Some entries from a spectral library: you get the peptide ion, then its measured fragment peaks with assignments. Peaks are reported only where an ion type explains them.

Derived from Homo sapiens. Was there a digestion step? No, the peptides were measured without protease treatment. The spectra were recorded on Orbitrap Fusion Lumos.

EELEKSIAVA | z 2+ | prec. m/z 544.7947
102.055, 0.046 a1
171.114, 0.083 y2-H2O
189.124, 0.296 y2
231.098, 0.221 a2
241.083, 0.125 b2-H2O
259.093, 0.236 b2
272.162, 0.026 SIA internal
354.167, 0.090 b3-H2O
371.230, 0.047 LEK internal
372.178, 0.031 b3
400.257, 0.241 KSIA internal
458.263, 0.030 LEKS internal
483.210, 0.062 b4-H2O
501.221, 0.047 b4
588.374, 0.104 y6
611.306, 0.073 b5-H2O
629.317, 0.036 b5
698.339, 0.174 b6-H2O
716.348, 0.061 b6
717.417, 0.147 y7
801.439, 0.076 a7
811.423, 0.469 b7-H2O
829.433, 0.114 b7
830.501, 0.247 y8
872.478, 0.141 a8
882.460, 0.946 b8-H2O
900.471, 1.000 b8
981.527, 0.042 b9-H2O
999.538, 0.047 b9
How sure: 0.99